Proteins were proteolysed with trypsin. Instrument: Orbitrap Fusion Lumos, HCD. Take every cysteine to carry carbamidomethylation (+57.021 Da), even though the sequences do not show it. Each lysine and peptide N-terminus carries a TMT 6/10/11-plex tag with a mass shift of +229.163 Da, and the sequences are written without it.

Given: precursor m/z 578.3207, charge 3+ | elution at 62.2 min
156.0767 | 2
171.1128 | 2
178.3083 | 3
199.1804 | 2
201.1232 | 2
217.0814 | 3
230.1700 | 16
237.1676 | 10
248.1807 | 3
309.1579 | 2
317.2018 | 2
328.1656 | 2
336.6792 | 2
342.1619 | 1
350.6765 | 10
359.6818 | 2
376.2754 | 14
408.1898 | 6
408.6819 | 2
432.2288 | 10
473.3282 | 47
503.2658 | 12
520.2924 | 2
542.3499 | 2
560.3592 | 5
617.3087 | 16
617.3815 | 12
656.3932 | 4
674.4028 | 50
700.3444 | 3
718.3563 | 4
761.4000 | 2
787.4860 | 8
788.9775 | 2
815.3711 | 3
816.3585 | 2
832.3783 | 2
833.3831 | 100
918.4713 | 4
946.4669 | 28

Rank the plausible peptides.
SDANTDLIGGSPK (prob. 99%)

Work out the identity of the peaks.
833.38 [b6]; 674.40 [y5]; 473.33 [y2]; 946.47 [b7]; 230.17 [cleaved tag]; 617.31 [b4]; 376.28 [y1]; 617.38 [y4]; 503.27 [b3]; 432.23 [b2]; 237.17 [y2^2]; 787.49 [y6]; 560.36 [y3]; 918.47 [a7]; 718.36 [b5]; 656.39 [y5-H2O]; 217.08 [TD internal]; 815.37 [b6-H2O]; 700.34 [b5-H2O]; 816.36 [b6-NH3]; 317.20 [b1]; 542.35 [y3-H2O]; 171.11 [IG internal]

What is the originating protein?
Monocarboxylate transporter 1 (Slc16a1, P53986), residues 220 to 232.

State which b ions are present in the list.
b1, b2, b3, b4, b5, b6 and b7.

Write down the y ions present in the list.
y1, y2, y3, y4, y5 and y6.